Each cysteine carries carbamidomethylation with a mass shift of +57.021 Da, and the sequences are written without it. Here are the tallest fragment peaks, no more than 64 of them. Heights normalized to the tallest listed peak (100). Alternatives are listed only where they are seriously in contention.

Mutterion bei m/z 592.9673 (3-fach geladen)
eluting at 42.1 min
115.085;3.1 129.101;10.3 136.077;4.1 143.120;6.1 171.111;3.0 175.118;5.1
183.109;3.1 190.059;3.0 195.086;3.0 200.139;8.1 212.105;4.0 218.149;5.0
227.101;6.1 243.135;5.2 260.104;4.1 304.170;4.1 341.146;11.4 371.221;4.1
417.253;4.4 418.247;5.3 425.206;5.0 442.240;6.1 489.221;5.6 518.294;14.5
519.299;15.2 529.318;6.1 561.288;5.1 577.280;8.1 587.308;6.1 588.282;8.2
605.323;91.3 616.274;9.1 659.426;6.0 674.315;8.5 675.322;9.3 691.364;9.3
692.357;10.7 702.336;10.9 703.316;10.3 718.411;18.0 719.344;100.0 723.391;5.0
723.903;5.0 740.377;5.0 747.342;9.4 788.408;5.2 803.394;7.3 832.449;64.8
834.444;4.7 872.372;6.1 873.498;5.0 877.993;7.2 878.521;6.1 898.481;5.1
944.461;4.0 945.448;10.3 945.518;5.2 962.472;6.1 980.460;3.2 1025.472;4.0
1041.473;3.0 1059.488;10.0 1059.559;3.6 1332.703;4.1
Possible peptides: {"GIDRYNPENLSTLER": "99%"}
Elemental formula: C75H121N23O27
Theoretical neutral mass: 1775.8802 Da
Error: -0.1 ppm
Explained intensity: 59%
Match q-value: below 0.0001
Residues whose order the peaks leave open: G1-I2, D3-R4, Y5-N6, P7-E8, L13-E14
Assigned peaks:
719.344: b6
605.323: y5
832.449: y7
718.411: y6
518.294: y4
341.146: int(NPE)
945.448: b8
1059.488: b9
588.282: b5-NH3
442.240: b4
587.308: y5-H2O
143.120: a2
227.101: int(PE)
243.135: int(LE)
175.118: y1
425.206: b4-NH3
417.253: y3
136.077: immonium Y
944.461: y8-NH3
1041.473: b9-H2O
171.111: b2

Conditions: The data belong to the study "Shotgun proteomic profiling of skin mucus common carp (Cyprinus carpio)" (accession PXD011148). Sample origin: Cyprinus carpio. The sample: material: skin mucus; treatment: Ichthyophthirius multifiliis exposure by cohabitation; time: 9 days post-exposure; group: exposed 9 days. The peptides result from digestion with trypsin. Measured on TripleTOF 5600.